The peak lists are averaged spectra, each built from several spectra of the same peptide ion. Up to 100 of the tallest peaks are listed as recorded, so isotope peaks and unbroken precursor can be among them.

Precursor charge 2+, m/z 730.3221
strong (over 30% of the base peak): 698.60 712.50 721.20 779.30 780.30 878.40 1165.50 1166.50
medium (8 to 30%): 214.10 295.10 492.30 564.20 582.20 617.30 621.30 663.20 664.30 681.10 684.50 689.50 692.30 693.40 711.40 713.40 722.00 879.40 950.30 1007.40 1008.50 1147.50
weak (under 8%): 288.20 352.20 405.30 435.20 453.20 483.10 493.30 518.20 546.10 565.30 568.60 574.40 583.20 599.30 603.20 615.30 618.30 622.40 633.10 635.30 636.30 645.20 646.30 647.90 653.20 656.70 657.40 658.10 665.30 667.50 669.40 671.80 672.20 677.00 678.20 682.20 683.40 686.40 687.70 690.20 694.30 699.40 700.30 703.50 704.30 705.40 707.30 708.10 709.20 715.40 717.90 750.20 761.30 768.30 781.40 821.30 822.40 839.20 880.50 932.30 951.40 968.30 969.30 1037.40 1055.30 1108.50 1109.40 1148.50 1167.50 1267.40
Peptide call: FM[Oxidation]GTEVSAESTER
ID confidence: 99%
Not ruled out: n/a
Modified residues: oxidation on M2 | Elemental formula: C59H94N16O25S | Bond coverage: 9 of 12 | Species: Rattus norvegicus
Assigned peaks: 295.10 -> b2, 352.20 -> b3, 405.30 -> y3, 435.20 -> b4-H2O, 453.20 -> b4, 492.30 -> y4, 493.30 -> y4 13C, 564.20 -> b5-H2O, 565.30 -> b5-H2O 13C, 582.20 -> b5, 621.30 -> y5, 622.40 -> y5 13C, 663.20 -> b6-H2O, 664.30 -> b6-H2O 13C, 692.30 -> y6, 693.40 -> y6 13C, 721.20 -> parent-H2O++, 750.20 -> b7-H2O, 761.30 -> y7-H2O, 768.30 -> b7, 779.30 -> y7, 780.30 -> y7 13C, 821.30 -> b8-H2O, 822.40 -> b8-H2O 13C, 878.40 -> y8, 879.40 -> y8 13C, 950.30 -> b9-H2O, 951.40 -> b9-H2O 13C, 968.30 -> b9, 969.30 -> b9 13C, 1007.40 -> y9, 1008.50 -> y9 13C, 1037.40 -> b10-H2O, 1108.50 -> y10, 1109.40 -> y10 13C, 1147.50 -> y11-H2O, 1165.50 -> y11, 1166.50 -> y11 13C, 1267.40 -> b12-H2O

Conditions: The sample is from Rattus norvegicus. For these spectra the fragmentation method was CID. Low-resolution MS/MS; allow 0.5 m/z on fragment masses.